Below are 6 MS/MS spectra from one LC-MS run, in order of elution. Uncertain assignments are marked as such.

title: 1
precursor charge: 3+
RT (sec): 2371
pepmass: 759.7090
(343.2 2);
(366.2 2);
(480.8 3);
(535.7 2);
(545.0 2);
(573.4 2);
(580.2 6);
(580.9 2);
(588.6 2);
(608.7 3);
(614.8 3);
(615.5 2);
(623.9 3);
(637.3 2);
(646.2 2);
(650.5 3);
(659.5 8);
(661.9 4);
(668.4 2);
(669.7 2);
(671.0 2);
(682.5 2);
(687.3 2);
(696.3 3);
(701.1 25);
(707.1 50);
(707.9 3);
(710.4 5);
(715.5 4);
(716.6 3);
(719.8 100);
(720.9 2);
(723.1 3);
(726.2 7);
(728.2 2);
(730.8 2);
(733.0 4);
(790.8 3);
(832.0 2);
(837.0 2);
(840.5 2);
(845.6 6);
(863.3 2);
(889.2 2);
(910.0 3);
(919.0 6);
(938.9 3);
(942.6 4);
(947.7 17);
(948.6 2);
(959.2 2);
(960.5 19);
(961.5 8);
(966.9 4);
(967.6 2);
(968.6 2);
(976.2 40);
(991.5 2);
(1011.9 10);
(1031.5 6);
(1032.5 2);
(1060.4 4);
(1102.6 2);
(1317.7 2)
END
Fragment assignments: none
Peptide matches: not identified

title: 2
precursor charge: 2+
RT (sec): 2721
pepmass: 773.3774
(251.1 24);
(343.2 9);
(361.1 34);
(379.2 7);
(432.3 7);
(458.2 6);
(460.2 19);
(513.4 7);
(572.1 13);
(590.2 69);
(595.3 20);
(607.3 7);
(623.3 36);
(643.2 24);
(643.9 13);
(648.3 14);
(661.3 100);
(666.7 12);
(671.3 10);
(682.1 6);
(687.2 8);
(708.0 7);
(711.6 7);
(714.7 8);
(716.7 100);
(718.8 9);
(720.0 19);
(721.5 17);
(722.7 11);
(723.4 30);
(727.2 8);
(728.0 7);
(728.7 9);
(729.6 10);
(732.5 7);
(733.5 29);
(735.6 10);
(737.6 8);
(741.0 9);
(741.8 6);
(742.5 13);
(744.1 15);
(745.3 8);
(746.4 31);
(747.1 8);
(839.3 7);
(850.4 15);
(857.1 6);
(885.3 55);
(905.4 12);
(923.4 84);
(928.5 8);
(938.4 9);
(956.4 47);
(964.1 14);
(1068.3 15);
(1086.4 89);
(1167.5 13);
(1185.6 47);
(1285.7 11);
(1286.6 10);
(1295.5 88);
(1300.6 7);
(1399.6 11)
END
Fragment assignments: none
Peptide matches: no confident match

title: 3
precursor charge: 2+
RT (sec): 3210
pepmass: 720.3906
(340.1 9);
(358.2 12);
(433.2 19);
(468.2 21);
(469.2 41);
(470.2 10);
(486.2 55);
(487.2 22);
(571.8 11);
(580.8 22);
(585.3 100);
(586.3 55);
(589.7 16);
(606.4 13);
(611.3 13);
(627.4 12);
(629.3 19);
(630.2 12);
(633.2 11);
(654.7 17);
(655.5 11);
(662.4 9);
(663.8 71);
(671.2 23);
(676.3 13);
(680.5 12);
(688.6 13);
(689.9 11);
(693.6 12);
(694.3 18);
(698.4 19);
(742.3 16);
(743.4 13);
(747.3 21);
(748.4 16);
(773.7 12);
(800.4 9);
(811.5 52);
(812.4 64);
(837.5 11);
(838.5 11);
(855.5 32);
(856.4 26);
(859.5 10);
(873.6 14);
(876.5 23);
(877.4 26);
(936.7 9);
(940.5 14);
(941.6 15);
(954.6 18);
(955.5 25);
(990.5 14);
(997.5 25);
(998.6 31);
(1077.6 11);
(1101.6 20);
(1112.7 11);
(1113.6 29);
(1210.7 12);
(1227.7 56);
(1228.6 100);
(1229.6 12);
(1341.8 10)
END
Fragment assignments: y3 +QT(-h2o)K at 358.2; y4 +Q at 486.2; y5 +V at 585.3; y6 +L at 698.4; y7 +L at 811.5; y8 +E at 940.5; y9 +G at 997.5; y10 +D at 1112.7; y11 +D at 1227.7; b6 at 629.3; b7 +L at 742.3; b8 +L at 855.5; b9 +V at 954.6; b11 +QQ at 1210.7; y3-H2O at 340.1; y4-H2O at 468.2; y4-NH3 at 469.2; b6-H2O at 611.3; b8-H2O at 837.5; y4-NH3+i at 470.2; y4+i at 487.2
Peptide matches:
- VLDDGELLVQQT(-h2o)K	90%

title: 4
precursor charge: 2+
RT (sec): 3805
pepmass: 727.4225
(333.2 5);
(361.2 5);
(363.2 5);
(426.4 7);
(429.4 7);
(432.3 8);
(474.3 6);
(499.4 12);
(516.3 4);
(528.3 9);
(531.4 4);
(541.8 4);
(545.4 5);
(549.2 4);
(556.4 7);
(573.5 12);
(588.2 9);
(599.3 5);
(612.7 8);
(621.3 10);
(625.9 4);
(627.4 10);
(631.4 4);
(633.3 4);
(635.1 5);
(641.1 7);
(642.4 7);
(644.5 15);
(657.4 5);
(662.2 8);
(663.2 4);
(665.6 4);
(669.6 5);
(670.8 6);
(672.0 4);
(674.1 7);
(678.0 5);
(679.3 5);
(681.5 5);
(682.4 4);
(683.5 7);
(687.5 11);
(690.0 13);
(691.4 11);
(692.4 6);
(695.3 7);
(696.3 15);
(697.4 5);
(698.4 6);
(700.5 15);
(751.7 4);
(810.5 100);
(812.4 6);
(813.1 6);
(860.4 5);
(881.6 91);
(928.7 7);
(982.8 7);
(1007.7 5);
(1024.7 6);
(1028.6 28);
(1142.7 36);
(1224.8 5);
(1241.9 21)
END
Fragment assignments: y4 at 499.4; y7 +PTI at 810.5; y8 +A at 881.6; y9 +F at 1028.6; y10 +N at 1142.7; y11 +V at 1241.9; y12²⁺ +I at 678.0; b4 at 426.4; b5 +F at 573.5; b6 +A at 644.5; y11-NH3 at 1224.8; b5-NH3 at 556.4; b6-NH3 at 627.4; a5 at 545.4; y11-H2O²⁺ or y5 at 612.7
Peptide matches:
- VIVNFAPTIQE(-h2o)IK	75%
- VIVNFAPT(-h2o)IQEIK	10%
These differ only in where the modification sits.

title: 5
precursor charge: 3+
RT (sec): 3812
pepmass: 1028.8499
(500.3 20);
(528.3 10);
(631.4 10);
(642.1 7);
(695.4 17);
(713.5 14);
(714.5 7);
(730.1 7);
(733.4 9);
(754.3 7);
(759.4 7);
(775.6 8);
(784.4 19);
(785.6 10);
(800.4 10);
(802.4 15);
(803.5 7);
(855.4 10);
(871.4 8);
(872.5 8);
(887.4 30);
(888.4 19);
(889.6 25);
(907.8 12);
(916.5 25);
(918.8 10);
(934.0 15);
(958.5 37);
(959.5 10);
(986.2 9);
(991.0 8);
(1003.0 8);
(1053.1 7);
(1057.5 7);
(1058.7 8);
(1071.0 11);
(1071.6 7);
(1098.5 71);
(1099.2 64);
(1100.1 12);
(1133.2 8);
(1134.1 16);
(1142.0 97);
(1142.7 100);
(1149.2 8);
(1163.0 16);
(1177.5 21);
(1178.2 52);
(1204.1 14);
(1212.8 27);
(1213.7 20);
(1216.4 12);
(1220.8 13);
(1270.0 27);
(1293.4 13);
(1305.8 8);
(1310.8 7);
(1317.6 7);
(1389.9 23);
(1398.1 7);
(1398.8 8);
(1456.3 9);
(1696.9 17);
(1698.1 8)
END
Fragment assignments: y4 at 500.3; y7 +GDQ at 800.4; y8 +S at 887.4; y9 +A at 958.5; y10 +L at 1071.6; y14²⁺ at 759.4; y17²⁺ +SNL at 916.5; y21²⁺ at 1098.5; y22²⁺ +S at 1142.0; y23²⁺ +A at 1177.5; y25²⁺ +LA at 1270.0; b9 at 802.4; b10 +S at 889.6; b12 +PA at 1057.5; b18 at 1696.9; b27²⁺ at 1293.4; y22-H2O²⁺ at 1133.2; y24-H2O²⁺ at 1204.1; b8-H2O at 713.5; b10-H2O at 871.4; b17-H2O²⁺ at 775.6; b9-H2O or b17²⁺ at 784.4; b8-H2O+i at 714.5; b9+i at 803.5; y8+i at 888.4; y9+i at 959.5; b18+i at 1698.1
Peptide matches:
- TMATAALAASPAPVSNLQ(deam)GPYLASGDQPLDR	50%
- TMATAALAASPAPVSN(deam)LQGPYLASGDQPLDR	15%
- TMATAALAASPAPVSNLQGPYLASGDQPLDR with an M+1 precursor	15%

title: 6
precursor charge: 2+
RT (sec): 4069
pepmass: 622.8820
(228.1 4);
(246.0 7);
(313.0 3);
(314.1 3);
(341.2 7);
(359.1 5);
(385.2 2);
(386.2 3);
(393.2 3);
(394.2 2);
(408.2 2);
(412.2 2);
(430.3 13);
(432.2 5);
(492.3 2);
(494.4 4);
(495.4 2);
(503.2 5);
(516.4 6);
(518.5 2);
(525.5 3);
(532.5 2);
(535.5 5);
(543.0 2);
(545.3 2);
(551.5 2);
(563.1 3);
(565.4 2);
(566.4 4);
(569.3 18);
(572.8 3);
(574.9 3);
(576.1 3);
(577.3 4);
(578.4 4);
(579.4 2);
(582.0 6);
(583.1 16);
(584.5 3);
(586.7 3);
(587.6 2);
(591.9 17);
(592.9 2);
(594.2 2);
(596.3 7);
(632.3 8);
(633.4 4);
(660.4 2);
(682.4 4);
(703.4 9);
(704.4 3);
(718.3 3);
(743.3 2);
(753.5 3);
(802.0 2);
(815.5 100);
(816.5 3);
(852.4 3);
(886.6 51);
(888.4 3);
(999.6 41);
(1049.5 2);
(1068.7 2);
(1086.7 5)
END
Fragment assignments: y3 +FVK at 393.2; y4 +V at 492.3; y7 +PII at 815.5; y7²⁺ at 408.2; y8 +A at 886.6; y9 +L at 999.6; y10 +S at 1086.7; b3 +(cam)-TSL at 359.1; b4 +A at 430.3; b7 +PII at 753.5; b8 +V at 852.4; y10-H2O at 1068.7; b3-H2O at 341.2; b4-H2O at 412.2; y7+i at 816.5
Peptide matches:
- (cam)-TSLAPIIVFVK	65%

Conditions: The study's record names Mus musculus and Rattus norvegicus. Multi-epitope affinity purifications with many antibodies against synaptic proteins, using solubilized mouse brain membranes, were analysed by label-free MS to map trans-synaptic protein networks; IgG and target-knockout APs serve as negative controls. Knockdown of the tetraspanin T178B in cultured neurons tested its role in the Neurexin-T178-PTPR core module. Recorded for this sample: material: brain membrane fraction; treatment: affinity purification with anti-CAC1A; method: Orbitrap Elite, CID top10. Protease: trypsin. Fragmentation | CID. The fragment scans are low resolution (about ±0.5 m/z).